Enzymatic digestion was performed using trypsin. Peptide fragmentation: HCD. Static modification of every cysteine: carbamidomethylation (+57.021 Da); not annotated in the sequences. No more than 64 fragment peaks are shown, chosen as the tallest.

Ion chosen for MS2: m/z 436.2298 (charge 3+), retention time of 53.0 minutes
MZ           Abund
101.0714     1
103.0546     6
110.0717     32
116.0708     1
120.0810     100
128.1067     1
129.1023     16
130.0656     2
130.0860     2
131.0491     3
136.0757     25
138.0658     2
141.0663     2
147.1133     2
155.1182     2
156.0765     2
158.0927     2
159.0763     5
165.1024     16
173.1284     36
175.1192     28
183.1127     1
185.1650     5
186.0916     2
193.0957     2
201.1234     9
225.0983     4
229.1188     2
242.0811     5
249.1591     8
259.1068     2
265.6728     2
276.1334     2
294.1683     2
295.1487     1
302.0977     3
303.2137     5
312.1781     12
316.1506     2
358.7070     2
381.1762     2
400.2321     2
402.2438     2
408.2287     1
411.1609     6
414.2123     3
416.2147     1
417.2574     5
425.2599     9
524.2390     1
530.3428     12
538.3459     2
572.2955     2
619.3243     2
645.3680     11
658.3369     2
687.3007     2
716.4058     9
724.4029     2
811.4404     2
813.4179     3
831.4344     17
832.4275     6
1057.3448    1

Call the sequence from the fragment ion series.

Neutral mass 1305.668 Da (precursor m/z 436.2298, 3+).

We read the y series from the C-terminus, starting from water plus a proton (19.018):
y1 175.1192: +156.1014 = R
y2 303.2137: +128.0945 = K
y3 417.2574: +114.0437 = N
y4 530.3428: +113.0854 = L/I
y5 645.3680: +115.0252 = D
y6 716.4058: +71.0378 = A
y7 831.4344: +115.0286 = a gap consistent with D
Intact peptide (MH+) less the final y ion: 475.24 = a stretch of undetermined residues

The steps fix {475.24}{115.0286}ADLNKR, where a mass stands for residues that they leave open. Any L could be I.

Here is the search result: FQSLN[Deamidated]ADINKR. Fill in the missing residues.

FQSL accounts for the 475.24 gap (calc. 475.243).
N[Deamidated] accounts for the 115.0286 gap (calc. 115.027).
Whole peptide: calculated 1305.668 Da, measured 1305.668.

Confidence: secure
What each peak is: imm(F) at 120.08 | int(SL-CO) at 173.13 | y1 at 175.12 | y7 at 831.43 | y4 at 530.34 | y5 at 645.37 | int(SL) at 201.12 | y6 at 716.41 | y3 at 417.26 | y2 at 303.21 | y7-H2O at 813.42 | int(N[Deamidated]AD) at 302.10 | b2 at 276.13 | y6^2+ at 358.71 | y1-NH3 at 158.09 | y3-NH3 at 400.23 | int(SLN[Deamidated]) at 316.15 | b2-NH3 at 259.11 | int(LN[Deamidated]) at 229.12 | y4^2+ at 265.67 | imm(Q) at 101.07 | int(SL-H2O) at 183.11 | y7^2+ at 416.21